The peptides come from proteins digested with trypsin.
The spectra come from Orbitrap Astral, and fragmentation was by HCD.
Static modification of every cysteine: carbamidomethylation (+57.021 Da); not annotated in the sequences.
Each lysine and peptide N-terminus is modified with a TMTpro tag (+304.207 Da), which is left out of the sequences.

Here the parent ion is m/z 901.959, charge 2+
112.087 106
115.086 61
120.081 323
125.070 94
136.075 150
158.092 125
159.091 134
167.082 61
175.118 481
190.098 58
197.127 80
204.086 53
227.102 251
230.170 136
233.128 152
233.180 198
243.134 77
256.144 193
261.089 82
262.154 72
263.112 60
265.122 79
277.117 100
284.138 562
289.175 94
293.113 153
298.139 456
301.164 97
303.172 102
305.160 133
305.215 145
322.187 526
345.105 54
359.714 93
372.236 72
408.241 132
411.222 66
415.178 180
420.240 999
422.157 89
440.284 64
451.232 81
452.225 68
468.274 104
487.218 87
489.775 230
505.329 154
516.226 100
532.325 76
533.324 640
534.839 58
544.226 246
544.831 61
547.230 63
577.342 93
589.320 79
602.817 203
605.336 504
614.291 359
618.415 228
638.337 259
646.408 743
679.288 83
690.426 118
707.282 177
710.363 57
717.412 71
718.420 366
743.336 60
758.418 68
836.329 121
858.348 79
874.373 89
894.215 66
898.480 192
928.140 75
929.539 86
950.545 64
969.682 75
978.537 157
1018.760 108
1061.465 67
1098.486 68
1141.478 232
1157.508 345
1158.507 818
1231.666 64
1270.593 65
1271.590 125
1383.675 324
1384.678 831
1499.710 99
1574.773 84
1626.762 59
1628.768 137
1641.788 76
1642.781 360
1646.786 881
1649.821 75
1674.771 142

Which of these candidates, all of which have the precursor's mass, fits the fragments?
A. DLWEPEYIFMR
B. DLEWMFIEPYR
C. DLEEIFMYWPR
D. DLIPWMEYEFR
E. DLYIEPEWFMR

D: DLIPWMEYEFR.

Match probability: 0.99
Interpreted peaks: y1 (175.12) | y2 (322.19) | y3 (451.23) | y4 (614.29) | y5 (743.34) | y6 (874.37) | y8 (1157.51) | y9 (1270.59) | y10 (1383.68) | b1 (420.24) | b2 (533.32) | b3 (646.41) | b5 (929.54) | y1-NH3 (158.09) | y2-NH3 (305.16) | a2 (505.33) | a3 (618.42) | PWM internal (415.18) | EYE internal (422.16) | PWMEY internal (707.28) | PWMEYE internal (836.33) | imm. R-NH3 (112.09) | imm. F (120.08) | imm. Y (136.08) | imm. W (159.09) | cleaved tag (305.22)